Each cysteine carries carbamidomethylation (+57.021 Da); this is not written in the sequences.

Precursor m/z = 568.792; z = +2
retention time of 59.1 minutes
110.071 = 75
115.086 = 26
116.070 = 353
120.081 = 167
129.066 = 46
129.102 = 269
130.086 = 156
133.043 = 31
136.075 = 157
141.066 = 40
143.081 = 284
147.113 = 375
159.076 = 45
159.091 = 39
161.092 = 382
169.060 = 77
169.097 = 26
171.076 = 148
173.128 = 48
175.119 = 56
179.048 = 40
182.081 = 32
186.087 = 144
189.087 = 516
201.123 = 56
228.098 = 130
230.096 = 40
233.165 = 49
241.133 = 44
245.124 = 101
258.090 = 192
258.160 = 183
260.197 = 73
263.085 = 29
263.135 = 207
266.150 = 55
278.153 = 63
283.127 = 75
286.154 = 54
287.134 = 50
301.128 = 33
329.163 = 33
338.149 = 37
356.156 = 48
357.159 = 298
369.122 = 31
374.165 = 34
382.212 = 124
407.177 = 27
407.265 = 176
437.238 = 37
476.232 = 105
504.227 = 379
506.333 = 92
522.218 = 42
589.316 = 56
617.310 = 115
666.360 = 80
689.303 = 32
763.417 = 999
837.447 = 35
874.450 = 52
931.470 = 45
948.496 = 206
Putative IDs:
1. STGQPCVFIK - 99%
Molecular formula: C50H81N13O15S | Monoisotopic mass: 1135.5696 Da | Cleavages seen: 7 of 9 | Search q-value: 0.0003 | Protein match: Sodium/potassium-transporting ATPase subunit beta-2 (ATP1B2, Q28030) | Protein positions: 172-181 | Organism: Bos taurus | Measured neutral mass: 1135.569 Da | Residues the ladder does not order: S1-T2, G3-Q4
Labelled peaks: 120.081 (Imm-F); 129.102 (y(1)-H2O); 130.086 (y(1)-NH3); 133.043 (Imm-C(cam)); 141.066 (int. TG-H2O); 147.113 (y(1)); 159.076 (int. TG); 161.092 (a(2)); 171.076 (b(2)-H2O); 186.087 (int. GQ); 189.087 (b(2)); 228.098 (b(3)-H2O); 230.096 (int. PC-CO); 258.090 (int. PC); 260.197 (y(2)); 287.134 (int. TGQ); 356.156 (b(4)-H2O); 357.159 (int. PCV); 374.165 (b(4)); 382.212 (y(6)++); 407.177 (int. CVF); 407.265 (y(3)); 504.227 (int. PCVF); 506.333 (y(4)); 617.310 (int. PCVFI); 666.360 (y(5)); 763.417 (y(6)); 874.450 (y(7)-NH3); 931.470 (y(8)-NH3); 948.496 (y(8))

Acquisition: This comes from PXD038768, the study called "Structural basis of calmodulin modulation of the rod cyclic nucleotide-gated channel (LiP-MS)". The sample analysed here came from Bos taurus. Sample details: material: rod outer segment membranes. The sample was digested using trypsin. Data were collected with HCD fragmentation on Orbitrap Exploris 480.